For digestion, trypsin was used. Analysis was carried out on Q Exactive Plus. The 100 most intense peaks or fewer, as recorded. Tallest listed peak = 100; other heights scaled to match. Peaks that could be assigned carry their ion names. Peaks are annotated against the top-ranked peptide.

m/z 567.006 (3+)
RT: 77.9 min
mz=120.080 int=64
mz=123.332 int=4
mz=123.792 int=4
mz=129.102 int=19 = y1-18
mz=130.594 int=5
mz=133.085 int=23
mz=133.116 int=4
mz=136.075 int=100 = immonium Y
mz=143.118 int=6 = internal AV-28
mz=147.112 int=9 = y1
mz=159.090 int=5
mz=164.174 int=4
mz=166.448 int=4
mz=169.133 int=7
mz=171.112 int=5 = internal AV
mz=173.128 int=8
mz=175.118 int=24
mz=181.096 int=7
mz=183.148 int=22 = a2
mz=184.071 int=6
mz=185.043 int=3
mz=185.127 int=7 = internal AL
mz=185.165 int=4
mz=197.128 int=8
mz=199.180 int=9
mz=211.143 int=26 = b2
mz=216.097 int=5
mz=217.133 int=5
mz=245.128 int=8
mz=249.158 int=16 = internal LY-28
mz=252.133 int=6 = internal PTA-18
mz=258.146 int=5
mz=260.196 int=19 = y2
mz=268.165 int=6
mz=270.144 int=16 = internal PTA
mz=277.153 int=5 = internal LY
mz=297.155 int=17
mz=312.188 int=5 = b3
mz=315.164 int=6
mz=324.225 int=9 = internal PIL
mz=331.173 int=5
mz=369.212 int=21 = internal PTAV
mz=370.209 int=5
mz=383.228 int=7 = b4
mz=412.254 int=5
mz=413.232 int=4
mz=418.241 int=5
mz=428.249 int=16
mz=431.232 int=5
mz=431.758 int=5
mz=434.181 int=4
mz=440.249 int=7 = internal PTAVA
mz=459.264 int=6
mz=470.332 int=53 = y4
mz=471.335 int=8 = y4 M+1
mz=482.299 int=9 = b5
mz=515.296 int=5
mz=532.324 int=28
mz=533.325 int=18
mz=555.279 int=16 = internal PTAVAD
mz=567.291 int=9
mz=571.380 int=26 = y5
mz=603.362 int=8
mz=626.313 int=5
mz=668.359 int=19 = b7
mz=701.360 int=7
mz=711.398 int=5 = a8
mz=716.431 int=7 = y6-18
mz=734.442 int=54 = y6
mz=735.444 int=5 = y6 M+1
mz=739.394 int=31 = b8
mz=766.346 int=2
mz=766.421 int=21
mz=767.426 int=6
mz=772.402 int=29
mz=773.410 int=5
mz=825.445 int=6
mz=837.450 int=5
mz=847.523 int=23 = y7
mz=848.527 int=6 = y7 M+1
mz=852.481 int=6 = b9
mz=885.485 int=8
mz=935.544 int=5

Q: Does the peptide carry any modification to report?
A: No.

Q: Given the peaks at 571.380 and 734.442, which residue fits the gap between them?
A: Here the gap is 163.062, a match for tyrosine (Y) with its residue mass of 163.063.

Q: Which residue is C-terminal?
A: K = lysine.

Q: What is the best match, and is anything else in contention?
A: LPTAVADALLYTPILK
Match probability: 99%
Also possible: none found

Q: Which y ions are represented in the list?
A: y1, y2, y4, y5, y6 and y7.